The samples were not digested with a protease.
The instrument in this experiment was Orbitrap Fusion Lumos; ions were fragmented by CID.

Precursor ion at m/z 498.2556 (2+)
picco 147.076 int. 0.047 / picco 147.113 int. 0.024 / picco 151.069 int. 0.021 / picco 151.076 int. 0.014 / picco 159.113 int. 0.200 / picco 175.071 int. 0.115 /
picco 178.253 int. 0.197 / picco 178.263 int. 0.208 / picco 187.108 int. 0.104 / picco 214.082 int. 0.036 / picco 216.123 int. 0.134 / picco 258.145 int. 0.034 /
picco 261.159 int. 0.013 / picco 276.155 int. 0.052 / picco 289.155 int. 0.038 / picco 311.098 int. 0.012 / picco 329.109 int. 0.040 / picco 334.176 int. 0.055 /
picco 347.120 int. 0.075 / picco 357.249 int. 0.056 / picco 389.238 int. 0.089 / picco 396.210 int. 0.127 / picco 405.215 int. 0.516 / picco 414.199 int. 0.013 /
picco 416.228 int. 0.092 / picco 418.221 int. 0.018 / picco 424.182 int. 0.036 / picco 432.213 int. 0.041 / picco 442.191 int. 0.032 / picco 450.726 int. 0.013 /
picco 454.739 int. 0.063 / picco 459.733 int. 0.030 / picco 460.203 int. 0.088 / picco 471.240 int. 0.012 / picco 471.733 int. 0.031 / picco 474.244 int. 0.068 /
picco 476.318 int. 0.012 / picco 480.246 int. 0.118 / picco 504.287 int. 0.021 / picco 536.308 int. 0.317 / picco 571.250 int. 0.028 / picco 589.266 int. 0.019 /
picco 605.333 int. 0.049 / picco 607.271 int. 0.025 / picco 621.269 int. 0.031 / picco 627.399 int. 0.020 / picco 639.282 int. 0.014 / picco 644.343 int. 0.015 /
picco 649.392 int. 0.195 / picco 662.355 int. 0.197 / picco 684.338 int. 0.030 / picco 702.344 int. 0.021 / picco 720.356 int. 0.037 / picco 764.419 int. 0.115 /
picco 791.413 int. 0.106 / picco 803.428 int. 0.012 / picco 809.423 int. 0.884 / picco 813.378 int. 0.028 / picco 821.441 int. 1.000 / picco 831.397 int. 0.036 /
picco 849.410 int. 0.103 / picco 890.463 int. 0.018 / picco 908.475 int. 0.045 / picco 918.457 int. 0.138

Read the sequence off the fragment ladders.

The neutral mass is 994.497 Da for the 2+ precursor at m/z 498.2556.

y series from the C-terminal end, starting value H2O + H+ (19.018):
y1 147.113: +128.095 = K
y2 276.155: +129.042 = E
y3 389.238: +113.083 = L/I
y4 536.308: +147.070 = F
y5 649.392: +113.084 = L/I
y6 764.419: +115.027 = D
y7 821.441: +57.022 = G
y8 908.475: +87.034 = S
Spacing between the final y ion and MH+: 87.03 = S

b series, N-terminal end first, starting from the mass of a proton (1.007):
b2 175.071: +174.064 = possibly A + C, or S + S (order not shown)
b4 347.120: +172.049 = possibly D + G (order not shown)
b5 460.203: +113.083 = L/I
b6 607.271: +147.068 = F
b7 720.356: +113.085 = L/I
Whole peptide (MH+, less water) minus the last b ion: 257.14 = possibly E + K, or R + T (order not shown)

The matching peptide is SSGDIFLEK; 994.497 Da is its calculated mass. These steps cannot tell L from I.

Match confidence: 99%
Marked peaks: y7 = 821.441, y4 = 536.308, y5 = 649.392, b2 = 175.071, y6 = 764.419, y3 = 389.238, b5 = 460.203, b4 = 347.120, y8++ = 454.739, y2 = 276.155, a2 = 147.076, y8 = 908.475, b4-H2O = 329.109, b7 = 720.356, b3-H2O = 214.082, y2-H2O = 258.145, b5-H2O = 442.191, b6 = 607.271, y1 = 147.113, b7-H2O = 702.344, b6-H2O = 589.266, y8-H2O = 890.463, internal IF = 261.159, y7-H2O = 803.428
Looks chimeric with: SVFGTM[+15.9949]PLK (2+), giving b2 = 187.108, b3 = 334.176, y3 = 357.249, y4 = 504.287, y5 = 605.333, b6 = 639.282, y6 = 662.355, y7 = 809.423